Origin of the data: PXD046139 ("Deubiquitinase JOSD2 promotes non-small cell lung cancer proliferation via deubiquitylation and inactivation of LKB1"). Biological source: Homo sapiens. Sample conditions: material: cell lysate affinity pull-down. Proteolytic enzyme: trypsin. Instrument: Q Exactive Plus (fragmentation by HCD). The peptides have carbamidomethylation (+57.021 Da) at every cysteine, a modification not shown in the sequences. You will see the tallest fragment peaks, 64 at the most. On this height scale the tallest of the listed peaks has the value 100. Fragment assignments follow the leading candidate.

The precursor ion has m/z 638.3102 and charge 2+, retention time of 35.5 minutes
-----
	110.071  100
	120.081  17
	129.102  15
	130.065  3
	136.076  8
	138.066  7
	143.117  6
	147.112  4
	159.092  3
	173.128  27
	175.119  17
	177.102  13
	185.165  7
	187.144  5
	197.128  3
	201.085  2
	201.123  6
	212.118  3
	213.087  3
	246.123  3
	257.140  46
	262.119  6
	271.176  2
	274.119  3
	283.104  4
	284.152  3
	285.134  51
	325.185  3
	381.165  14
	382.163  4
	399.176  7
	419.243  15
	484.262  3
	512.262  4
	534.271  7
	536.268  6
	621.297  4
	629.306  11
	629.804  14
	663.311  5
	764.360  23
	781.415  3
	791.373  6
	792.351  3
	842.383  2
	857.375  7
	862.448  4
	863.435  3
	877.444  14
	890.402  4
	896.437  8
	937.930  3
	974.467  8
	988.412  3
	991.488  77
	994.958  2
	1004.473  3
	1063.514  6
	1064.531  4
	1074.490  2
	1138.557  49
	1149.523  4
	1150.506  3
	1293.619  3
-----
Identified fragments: 175.119 = y1 +R, 419.243 = y3 +ML, 534.271 = y4 +D, 663.311 = y5 +E, 764.360 = y6 +T, 877.444 = y7 +I, 991.488 = y8 +N, 1138.557 = y9 +F, 285.134 = b2 +HF, 399.176 = b3 +N, 512.262 = b4 +I, 857.375 = b7 +TED, 988.412 = b8 +M, 271.176 = y2-NH3, 974.467 = y8-NH3, 381.165 = b3-H2O, 257.140 = a2, 629.306 = precursor-H2O++, 629.804 = precursor-NH3++, 262.119 = FN internal, 110.071 = immonium H, 120.081 = immonium F
Candidate: HFNITEDMLR, probability 99%
Modified residues: none; Formula: C55H86N16O17S; Calculated mass: 1274.6078 Da; Intensity explained: 71%; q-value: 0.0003; Neutral mass: 1274.606 Da; Peptide ends: one end was not made by the enzyme; Order not fixed by the main ion series: none